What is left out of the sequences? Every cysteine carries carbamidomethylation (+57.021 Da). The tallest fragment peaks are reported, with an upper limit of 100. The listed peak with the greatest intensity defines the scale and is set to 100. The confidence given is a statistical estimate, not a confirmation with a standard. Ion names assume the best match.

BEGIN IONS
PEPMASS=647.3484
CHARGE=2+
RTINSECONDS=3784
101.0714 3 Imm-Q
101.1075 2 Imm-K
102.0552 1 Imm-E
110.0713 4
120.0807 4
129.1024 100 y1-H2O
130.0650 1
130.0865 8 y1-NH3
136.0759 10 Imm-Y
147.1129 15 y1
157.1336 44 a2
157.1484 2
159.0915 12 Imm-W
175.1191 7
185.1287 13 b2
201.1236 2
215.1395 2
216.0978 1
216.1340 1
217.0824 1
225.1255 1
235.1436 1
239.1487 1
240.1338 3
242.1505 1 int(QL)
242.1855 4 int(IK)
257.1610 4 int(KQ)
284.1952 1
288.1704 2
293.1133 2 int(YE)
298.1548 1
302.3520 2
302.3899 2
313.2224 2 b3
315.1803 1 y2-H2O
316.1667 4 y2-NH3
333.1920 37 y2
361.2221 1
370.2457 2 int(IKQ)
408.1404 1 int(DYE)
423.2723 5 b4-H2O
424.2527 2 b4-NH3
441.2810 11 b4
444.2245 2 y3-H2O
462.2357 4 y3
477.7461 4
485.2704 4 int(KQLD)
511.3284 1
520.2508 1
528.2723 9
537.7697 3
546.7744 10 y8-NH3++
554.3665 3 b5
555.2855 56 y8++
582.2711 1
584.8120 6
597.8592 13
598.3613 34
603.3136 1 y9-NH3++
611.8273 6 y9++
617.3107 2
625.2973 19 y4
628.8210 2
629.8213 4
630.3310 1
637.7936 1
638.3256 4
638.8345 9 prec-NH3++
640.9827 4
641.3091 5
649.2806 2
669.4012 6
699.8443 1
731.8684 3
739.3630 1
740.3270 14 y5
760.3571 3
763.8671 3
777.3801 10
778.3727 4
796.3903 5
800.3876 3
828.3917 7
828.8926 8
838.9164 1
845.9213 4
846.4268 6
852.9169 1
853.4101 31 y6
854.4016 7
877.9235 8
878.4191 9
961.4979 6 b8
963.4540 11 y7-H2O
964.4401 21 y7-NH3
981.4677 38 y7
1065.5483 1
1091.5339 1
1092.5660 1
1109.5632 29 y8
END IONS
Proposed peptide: AIKQLDYEWK
Certainty: 90%
Modifications: none | Backbone bonds with an ion: 9 of 9 | Organism: Homo sapiens | Residues the ladder does not order: none

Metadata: The sample analysed here came from Homo sapiens. The sample: material: cultured breast cancer cells. The digest was prepared with trypsin. Acquired with HCD fragmentation.